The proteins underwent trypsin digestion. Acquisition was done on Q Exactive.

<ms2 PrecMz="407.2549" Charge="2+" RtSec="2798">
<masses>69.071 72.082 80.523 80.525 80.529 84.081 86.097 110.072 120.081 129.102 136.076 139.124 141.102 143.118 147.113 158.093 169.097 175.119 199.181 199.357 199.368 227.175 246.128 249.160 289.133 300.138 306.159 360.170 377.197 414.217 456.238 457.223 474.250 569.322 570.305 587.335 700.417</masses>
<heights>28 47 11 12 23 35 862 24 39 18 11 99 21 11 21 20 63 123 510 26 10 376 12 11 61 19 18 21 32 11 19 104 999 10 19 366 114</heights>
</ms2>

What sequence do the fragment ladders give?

A precursor at m/z 407.2549 with charge 2+ means a neutral mass of 812.495 Da.

y series, read from the C-terminus, starting from water plus a proton (19.018):
y1 175.119: +156.101 = R
y2 306.159: +131.040 = M
y3 377.197: +71.038 = A
y4 474.250: +97.053 = P
y5 587.335: +113.085 = L/I
y6 700.417: +113.082 = L/I
From: last y ion; to: whole peptide (MH+); difference: 113.09 = L/I

ILIPAMR, calculated mass 812.494 Da, is the peptide that was matched. Telling L from I takes more than these masses.

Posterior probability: 99%
Labelled peaks: {"immonium L/I": 86.097, "int(PA-CO)": 141.102, "y1-NH3": 158.093, "int(PA)": 169.097, "y1": 175.119, "a2": 199.181, "b2": 227.175, "y2-NH3": 289.133, "int(PAM)": 300.138, "y2": 306.159, "y3-NH3": 360.170, "y3": 377.197, "y4-H2O": 456.238, "y4-NH3": 457.223, "y4": 474.250, "y5-NH3": 570.305, "y5": 587.335, "y6": 700.417}